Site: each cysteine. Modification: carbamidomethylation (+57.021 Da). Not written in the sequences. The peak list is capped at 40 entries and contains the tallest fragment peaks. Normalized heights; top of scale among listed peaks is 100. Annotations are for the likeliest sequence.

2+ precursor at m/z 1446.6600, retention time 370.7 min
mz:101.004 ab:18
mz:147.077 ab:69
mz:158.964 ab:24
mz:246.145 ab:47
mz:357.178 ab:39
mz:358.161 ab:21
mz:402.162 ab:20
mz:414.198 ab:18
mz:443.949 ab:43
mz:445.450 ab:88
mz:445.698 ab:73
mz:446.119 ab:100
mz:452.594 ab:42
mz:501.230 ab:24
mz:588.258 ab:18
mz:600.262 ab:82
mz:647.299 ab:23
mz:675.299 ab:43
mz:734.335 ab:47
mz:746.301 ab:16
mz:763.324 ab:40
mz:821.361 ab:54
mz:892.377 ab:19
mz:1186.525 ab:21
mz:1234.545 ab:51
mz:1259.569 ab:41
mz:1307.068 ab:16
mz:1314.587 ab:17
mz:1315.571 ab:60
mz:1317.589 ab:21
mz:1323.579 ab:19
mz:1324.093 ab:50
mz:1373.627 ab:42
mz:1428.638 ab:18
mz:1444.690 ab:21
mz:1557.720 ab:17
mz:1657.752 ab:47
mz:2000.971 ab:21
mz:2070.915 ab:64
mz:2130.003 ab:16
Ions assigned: 147.077 y1 | 246.145 y2 | 357.178 y3-H2O | 358.161 b3 | 402.162 SGQE internal | 414.198 GQEV internal | 600.262 b5 | 647.299 y6 | 734.335 y7 | 746.301 b6-NH3 | 763.324 b6 | 821.361 y8 | 892.377 b7 | 1186.525 y11 | 1234.545 b10 | 1259.569 b22^2 | 1315.571 y12 | 1317.589 b11-H2O | 1323.579 y23-H2O^2 | 1324.093 b23^2 | 1373.627 b24^2 | 1428.638 y13 | 1557.720 y14 | 2000.971 y18 | 2130.003 y19
ID: DIENQYETQITQ(deam)IEHEVSSSGQEVQ
Certainty: low, 60%
Other possibilities: DIENQYETQ(deam)ITQIEHEVSSSGQEVQ (very low, 20%); DIENQYETQITQIEHEVSSSGQEVQ with an M+1 precursor (very low, 15%)
From protein: Keratin, type I cytoskeletal 9 (KRT9, P35527)
Residues: 340-364
Species: Homo sapiens
Precursor neutral mass: 2891.305 Da

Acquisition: Sample from Homo sapiens. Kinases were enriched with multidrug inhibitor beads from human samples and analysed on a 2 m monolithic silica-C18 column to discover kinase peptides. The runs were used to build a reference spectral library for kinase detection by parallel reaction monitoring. Fragmentation mode: HCD.